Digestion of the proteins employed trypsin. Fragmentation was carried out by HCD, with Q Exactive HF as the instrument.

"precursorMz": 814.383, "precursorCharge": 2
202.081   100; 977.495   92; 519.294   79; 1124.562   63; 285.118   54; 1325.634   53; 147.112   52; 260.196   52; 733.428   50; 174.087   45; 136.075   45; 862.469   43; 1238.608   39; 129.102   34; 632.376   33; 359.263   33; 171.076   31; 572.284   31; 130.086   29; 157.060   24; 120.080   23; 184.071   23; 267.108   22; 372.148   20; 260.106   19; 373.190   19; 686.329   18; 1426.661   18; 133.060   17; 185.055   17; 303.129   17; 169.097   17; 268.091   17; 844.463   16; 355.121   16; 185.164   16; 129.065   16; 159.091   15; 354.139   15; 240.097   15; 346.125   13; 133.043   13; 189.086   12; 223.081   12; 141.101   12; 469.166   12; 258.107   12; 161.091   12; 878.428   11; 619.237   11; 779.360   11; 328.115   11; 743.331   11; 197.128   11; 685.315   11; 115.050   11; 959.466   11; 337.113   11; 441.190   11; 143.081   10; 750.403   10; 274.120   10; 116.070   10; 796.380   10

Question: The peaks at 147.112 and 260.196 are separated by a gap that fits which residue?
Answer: They sit 113.084 apart, and that matches leucine or isoleucine (L/I) (residue mass 113.084).

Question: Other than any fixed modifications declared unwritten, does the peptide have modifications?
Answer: Yes; carbamidomethylation on C11.

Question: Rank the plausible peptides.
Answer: NSTSNFDETLC[+57.0215]VLK - 99%

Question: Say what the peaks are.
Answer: y1+ (147.11) | y2+ (260.20) | y3+ (359.26) | y4+ (519.29) | y5+ (632.38) | y6+ (733.43) | y7+ (862.47) | y8+ (977.50) | y9+ (1124.56) | y10+ (1238.61) | y11+ (1325.63) | b2+ (202.08) | b3+ (303.13) | y1-H2O+ (129.10) | y1-NH3+ (130.09) | y7-H2O+ (844.46) | b2-H2O+ (184.07) | b2-NH3+ (185.06) | b3-H2O+ (285.12) | b4-H2O+ (372.15) | a2+ (174.09) | int ST-CO (161.09) | int ST-H2O (171.08) | int ST (189.09) | int C[+57.0215]V (260.11) | int LC[+57.0215] (274.12) | int DET-H2O (328.12) | int DET (346.13) | int LC[+57.0215]V (373.19) | F immonium (120.08) | C(cam) immonium (133.04)

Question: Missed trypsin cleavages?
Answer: None were missed.

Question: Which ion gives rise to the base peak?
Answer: Assignment for m/z 202.081: b2+, i.e. the first 2 residues (NS), charge 1+.